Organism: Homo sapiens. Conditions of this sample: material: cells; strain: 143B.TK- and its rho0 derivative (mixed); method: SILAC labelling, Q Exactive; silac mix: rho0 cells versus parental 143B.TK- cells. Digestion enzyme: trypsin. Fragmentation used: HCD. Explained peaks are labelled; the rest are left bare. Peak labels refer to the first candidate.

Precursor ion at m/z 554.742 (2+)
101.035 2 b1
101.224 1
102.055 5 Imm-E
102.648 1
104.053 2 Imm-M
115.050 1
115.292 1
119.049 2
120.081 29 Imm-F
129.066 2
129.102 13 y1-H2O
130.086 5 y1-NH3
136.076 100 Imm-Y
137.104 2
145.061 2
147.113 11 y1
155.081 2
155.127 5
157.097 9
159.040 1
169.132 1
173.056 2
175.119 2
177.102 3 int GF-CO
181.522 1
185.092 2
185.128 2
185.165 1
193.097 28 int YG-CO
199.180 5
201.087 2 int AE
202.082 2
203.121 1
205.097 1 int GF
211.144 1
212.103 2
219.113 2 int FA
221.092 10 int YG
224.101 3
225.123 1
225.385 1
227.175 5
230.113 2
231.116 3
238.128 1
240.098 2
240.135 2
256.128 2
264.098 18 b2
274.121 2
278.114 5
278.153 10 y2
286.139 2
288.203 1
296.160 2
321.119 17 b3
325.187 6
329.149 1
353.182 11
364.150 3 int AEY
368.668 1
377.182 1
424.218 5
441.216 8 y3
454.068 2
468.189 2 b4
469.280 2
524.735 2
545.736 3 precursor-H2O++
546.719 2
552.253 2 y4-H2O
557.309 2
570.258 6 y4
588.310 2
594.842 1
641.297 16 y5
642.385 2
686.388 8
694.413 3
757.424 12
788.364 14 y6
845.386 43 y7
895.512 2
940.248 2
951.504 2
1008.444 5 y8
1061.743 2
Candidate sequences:
1) (carb)-GYGFAEYMK (high)
PTMs: carbamylation on the N-terminus
Monoisotopic mass: 1107.4695 Da
Bond coverage: 8 of 8
Source protein: Ribonucleoprotein PTB-binding 1 (RAVER1, Q8IY67)
Residues: 174-182
Measured neutral mass: 1107.469 Da
Order not fixed by the main ion series: none